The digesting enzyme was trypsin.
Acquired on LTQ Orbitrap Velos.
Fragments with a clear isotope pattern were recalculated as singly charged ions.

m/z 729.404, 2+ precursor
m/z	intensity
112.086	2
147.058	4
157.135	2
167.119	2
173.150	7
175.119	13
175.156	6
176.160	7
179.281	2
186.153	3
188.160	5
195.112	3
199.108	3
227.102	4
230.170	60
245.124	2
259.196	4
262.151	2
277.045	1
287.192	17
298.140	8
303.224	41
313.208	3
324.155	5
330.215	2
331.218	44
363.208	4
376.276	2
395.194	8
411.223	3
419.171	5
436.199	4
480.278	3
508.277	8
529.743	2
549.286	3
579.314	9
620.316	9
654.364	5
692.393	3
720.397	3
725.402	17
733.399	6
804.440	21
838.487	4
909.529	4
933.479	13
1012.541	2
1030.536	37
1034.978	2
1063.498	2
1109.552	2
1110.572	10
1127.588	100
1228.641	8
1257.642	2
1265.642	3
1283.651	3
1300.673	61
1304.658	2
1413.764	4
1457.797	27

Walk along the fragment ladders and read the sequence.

The neutral mass is 1456.793 Da for the 2+ precursor at m/z 729.404.

y ladder, read from the C-terminal end, beginning with water plus a proton (19.018):
y1 175.119: +156.101 = R
y2 262.151: +87.032 = S
y3 436.199: +174.048 = C(+71.04)
y4 549.286: +113.087 = L/I
y5 620.316: +71.030 = A
y6 733.399: +113.083 = L/I
y7 804.440: +71.041 = A
y8 933.479: +129.039 = E
y9 1030.536: +97.057 = P
y10 1127.588: +97.052 = P
From the end of the y ladder to the whole peptide (MH+): 330.21 = T with the terminal +229.16

b series (read from the N-terminus; start 1.007, a proton):
b1 331.218: +330.211 = T with the terminal +229.16
b(n) 654.364: +323.146 = a gap that may be H + W (this step gives no order)
b(n) 725.402: +71.038 = A
b(n) 838.487: +113.085 = L/I
b(n) 909.529: +71.042 = A

The peptide comes out as [TMT6plex]-TPPEAIALC[Propionamide]SR, calculated mass 1456.791 Da. The mass differences alone cannot distinguish L from I.

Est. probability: 0.99
Peak assignments: imm. R-NH3 (112.086) | internal PP-CO (167.119) | y1+ (175.119) | internal PP (195.112) | internal PE-CO (199.108) | internal PE (227.102) | tag ion (230.170) | y2-NH3+ (245.124) | y2+ (262.151) | internal PEA (298.140) | a1+ (303.224) | internal PPE (324.155) | b1+ (331.218) | internal PPEA (395.194) | internal PEAI (411.223) | y3-NH3+ (419.171) | y3+ (436.199) | internal PPEAI (508.277) | y4+ (549.286) | internal PPEAIA (579.314) | y5+ (620.316) | b4+ (654.364) | precursor-H2O++ (720.397) | b5+ (725.402) | y6+ (733.399) | y7+ (804.440) | b6+ (838.487) | b7+ (909.529) | y8+ (933.479) | y9+ (1030.536) | y10+ (1127.588) | precursor+ (1457.797)